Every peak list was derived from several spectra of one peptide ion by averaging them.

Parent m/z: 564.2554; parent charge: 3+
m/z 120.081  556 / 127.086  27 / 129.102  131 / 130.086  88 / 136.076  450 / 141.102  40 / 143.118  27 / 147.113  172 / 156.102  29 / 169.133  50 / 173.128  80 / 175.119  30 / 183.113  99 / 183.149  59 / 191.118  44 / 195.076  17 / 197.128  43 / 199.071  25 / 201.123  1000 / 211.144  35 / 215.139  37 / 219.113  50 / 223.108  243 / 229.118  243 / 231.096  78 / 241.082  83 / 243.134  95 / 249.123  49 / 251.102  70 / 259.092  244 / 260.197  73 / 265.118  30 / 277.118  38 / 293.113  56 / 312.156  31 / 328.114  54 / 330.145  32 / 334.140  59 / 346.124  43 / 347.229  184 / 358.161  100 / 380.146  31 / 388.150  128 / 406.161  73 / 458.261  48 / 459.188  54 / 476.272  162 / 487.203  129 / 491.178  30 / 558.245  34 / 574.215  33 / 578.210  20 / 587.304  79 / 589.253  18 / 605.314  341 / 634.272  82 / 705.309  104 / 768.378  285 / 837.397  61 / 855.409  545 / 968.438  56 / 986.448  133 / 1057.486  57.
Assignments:
120.081: immonium F
129.102: y1-H2O
130.086: y1-NH3
136.076: immonium Y
147.113: y1
191.118: internal FA-CO
201.123: a2
215.139: internal LE-CO
219.113: internal FA
223.108: internal SY-CO
229.118: b2
231.096: internal EE-CO
241.082: internal EE-H2O
243.134: internal LE
249.123: internal EF-CO
251.102: internal SY
259.092: internal EE
260.197: y2
265.118: internal YE-CO
277.118: internal EF
293.113: internal YE
328.114: internal EES-H2O
346.124: internal EES
347.229: y3
358.161: b3
380.146: internal SYE
388.150: internal EEF-H2O
406.161: internal EEF
458.261: y4-H2O
476.272: y4
487.203: b4
587.304: y5-H2O
605.314: y5
634.272: b5
705.309: b6
768.378: y6
837.397: y7-H2O
855.409: y7
968.438: y8-H2O
986.448: y8
1057.486: y9
Best match: DLEEFAMSYEESLK
Probability: 99%
Other possibilities: none
Mods: none
Intensity explained: 88%
Backbone bonds with an ion: 12 of 13
From protein: Uncharacterized protein YbeL (ybeL, P0AAT9)
Protein positions: 58-71
Residues the ladder does not order: D1-L2

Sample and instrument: Sample source (organism): Escherichia coli. The data were collected using HCD fragmentation.